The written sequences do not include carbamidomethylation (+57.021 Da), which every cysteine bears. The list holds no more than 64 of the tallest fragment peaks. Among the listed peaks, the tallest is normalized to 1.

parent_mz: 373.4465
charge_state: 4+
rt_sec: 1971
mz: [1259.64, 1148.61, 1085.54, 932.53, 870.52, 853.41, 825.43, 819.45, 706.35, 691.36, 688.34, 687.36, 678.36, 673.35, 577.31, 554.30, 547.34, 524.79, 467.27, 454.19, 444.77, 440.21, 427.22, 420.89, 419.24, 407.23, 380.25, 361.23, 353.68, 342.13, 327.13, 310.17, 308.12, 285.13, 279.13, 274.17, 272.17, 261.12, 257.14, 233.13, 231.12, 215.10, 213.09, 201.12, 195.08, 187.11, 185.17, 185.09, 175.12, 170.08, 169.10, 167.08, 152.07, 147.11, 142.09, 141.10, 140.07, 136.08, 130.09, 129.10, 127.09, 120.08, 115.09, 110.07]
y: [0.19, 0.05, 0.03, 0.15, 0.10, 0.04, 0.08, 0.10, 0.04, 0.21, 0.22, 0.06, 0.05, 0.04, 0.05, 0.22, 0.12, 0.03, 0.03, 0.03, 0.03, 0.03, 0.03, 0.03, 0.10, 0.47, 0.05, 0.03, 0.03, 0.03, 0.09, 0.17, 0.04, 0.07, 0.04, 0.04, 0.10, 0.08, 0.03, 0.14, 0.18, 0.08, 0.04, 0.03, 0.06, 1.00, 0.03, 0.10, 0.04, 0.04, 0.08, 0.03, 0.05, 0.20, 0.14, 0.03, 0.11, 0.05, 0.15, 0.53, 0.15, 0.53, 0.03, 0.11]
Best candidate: DVQTDIKHFPYK
P(correct): 99%
Calculated mass: 1489.7565 Da
Matched intensity: 65%
Protein: Endoplasmic reticulum chaperone BiP (SMACR_06157, A0A8S8ZYZ2)
Protein positions: 118-129
Measured neutral mass: 1489.757 Da
Order taken from the database: D1-V2, T4-D5
Assigned peaks: 110.07: imm H, 120.08: imm F, 129.10: y1-H2O, 130.09: y1-NH3, 136.08: imm Y, 147.11: y1, 187.11: a2, 215.10: b2, 231.12: y5+++, 233.13: int. PY-CO, 257.14: int. HF-CO, 261.12: int. PY, 285.13: int. HF, 310.17: y2, 407.23: y3, 554.30: y4, 691.36: y5, 819.45: y6, 932.53: y7, 1148.61: y9, 1259.64: y10-NH3

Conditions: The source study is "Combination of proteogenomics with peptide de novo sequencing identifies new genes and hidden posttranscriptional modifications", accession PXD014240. Species of origin: Sordaria macrospora. The sample: strain: R19027 (wild type); genotype: wild type; genome: PRJNA391581; material: mycelium; time: 7 days; medium: BMM liquid medium; method: trypsin digestion, pH 8. The digesting enzyme was trypsin.